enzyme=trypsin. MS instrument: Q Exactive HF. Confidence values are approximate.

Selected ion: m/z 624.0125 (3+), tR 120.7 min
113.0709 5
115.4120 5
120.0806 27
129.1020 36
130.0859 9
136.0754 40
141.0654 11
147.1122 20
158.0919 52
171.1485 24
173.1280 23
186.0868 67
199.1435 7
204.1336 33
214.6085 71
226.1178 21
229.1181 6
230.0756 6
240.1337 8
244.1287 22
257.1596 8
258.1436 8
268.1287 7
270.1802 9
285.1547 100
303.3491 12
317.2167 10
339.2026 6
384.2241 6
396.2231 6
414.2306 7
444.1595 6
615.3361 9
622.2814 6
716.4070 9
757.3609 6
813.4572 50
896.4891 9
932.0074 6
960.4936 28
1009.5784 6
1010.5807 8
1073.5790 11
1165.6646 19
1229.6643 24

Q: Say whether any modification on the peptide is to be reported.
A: Yes. The peptide carries the following: oxidation on M11.

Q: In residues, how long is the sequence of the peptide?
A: 18 residues in total.

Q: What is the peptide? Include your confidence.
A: NAVVGSIGVIM(ox)PHYVIGK (confidence 99%)

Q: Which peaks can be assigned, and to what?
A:
285.1547	b3
186.0868	b2
158.0919	a2
813.4572	y7
136.0754	immonium Y
129.1020	y1-H2O
204.1336	y2
960.4936	y8
1229.6643	y11
171.1485	internal VV-CO
244.1287	internal VGS
226.1178	internal VGS-H2O
147.1122	y1
1165.6646	y11-CH4SO
1073.5790	y9
317.2167	y3
270.1802	internal AVV
716.4070	y6
615.3361	y11++
130.0859	y1-NH3
258.1436	internal GSI
240.1337	internal GSI-H2O
257.1596	a3
268.1287	b3-NH3
199.1435	internal VV
1009.5784	y9-CH4SO
384.2241	b4

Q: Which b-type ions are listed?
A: b2, b3 and b4.